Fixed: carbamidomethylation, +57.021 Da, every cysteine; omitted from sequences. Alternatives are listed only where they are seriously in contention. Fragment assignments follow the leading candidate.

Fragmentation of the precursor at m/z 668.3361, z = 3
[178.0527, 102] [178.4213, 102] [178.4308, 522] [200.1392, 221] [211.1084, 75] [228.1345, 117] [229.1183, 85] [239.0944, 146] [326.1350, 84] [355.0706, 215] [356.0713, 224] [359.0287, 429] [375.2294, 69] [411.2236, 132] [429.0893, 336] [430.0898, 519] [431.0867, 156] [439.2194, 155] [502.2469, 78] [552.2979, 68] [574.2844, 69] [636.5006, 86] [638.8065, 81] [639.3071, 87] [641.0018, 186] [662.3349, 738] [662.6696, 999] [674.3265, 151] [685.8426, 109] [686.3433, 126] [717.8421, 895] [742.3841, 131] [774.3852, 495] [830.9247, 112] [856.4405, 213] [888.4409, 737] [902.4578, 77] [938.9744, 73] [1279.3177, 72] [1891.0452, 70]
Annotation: 574.2844 is y9(2+) | 638.8065 is y10(2+) | 674.3265 is y11(2+) | 717.8421 is y12(2+) | 774.3852 is y13(2+) | 830.9247 is y14(2+) | 888.4409 is y15(2+) | 228.1345 is b2 | 856.4405 is b8 | 685.8426 is y12-64(2+) | 742.3841 is y13-64(2+) | 211.1084 is b2-17 | 326.1350 is b3-17 | 439.2194 is b4-17 | 552.2979 is b5-17 | 200.1392 is a2 | 662.3349 is p-18(3+) | 229.1183 is internal-DL | 639.3071 is y10(2+)+i | 662.6696 is p-18(3+)+i | 686.3433 is y12-64(2+)+i
What it could be: {"QVDLLSAEQM(ox)RQNAEVR": "90%"}
Mods: oxidation on M10 | Calculated monoisotopic mass: 2001.9902 Da | Share of listed intensity explained: 62% | Bonds covered: 7 of 16 | From protein: Keratin, type II cytoskeletal 1b (KRT77, Q7Z794) | Organism: Homo sapiens | Precursor neutral mass: 2001.986 Da

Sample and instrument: Source species: Homo sapiens. Sample details: material: synovial fluid, immunoprecipitated; clinical group: rheumatoid arthritis. Digestion: trypsin. Which instrument and fragmentation? Orbitrap Fusion Lumos and HCD.